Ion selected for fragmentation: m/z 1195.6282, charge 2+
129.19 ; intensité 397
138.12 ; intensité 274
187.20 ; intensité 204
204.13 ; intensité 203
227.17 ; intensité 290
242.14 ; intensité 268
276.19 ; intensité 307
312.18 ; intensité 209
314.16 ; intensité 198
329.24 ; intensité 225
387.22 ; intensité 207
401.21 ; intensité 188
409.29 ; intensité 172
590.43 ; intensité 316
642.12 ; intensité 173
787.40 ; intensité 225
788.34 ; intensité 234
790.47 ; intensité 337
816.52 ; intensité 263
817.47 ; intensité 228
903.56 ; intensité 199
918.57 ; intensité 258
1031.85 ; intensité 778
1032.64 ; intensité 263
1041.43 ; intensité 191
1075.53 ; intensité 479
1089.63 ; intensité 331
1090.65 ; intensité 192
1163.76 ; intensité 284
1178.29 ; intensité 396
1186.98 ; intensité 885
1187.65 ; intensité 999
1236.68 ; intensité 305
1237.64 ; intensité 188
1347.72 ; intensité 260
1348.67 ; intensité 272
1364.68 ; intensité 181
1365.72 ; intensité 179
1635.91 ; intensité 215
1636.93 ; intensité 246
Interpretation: QLSPESLGTLQFGELSLGKEEK - high
Calculated monoisotopic mass: 2389.2377 Da; Precursor error: +1.7 ppm; Backbone bonds with an ion: 12 of 21; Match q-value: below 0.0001; Protein match: Microtubule-associated protein 1A (Map1a, Q9QYR6); Neutral mass: 2389.242 Da; Order not shown by the fragments: Q1-L2, P4-E5, S6-L7, G8-L10, S16-L17, G18-E20, E21-K22
Fragment ions: 129.19 [y1-H2O], 242.14 [b2], 276.19 [y2], 312.18 [b3-NH3], 329.24 [b3], 387.22 [y3-H2O], 409.29 [b4-NH3], 590.43 [y5], 790.47 [y7], 903.56 [y8], 918.57 [y17++], 1031.85 [y19++], 1032.64 [y9], 1075.53 [y20++], 1089.63 [y10], 1090.65 [y10 M+1], 1186.98 [parent-H2O++], 1236.68 [y11], 1237.64 [y11 M+1], 1347.72 [y12-NH3], 1348.67 [y12-NH3 M+1], 1364.68 [y12], 1365.72 [y12 M+1], 1635.91 [y15], 1636.93 [y15 M+1]

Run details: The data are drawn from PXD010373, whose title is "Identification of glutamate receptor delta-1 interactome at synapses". Taxon: Mus musculus. The study maps proteins that bind the glutamate receptor delta-1 (GluD1) at developing synapses, to explain how it organises inhibitory synapses. GluD1 was immunoprecipitated from synaptic membrane fractions of postnatal day 15 mouse brains in three independent replicates, each compared with a control pull-down using total rabbit IgG. Sample details: strain: Swiss; material: brain synaptic membrane fraction; time: postnatal day 15; extract: immunoprecipitation, on-bead tryptic digest. For digestion, trypsin was used. Fragmentation was carried out by HCD, with Orbitrap Fusion Lumos as the instrument. Fragments were measured at unit resolution, so match them within 0.5 m/z.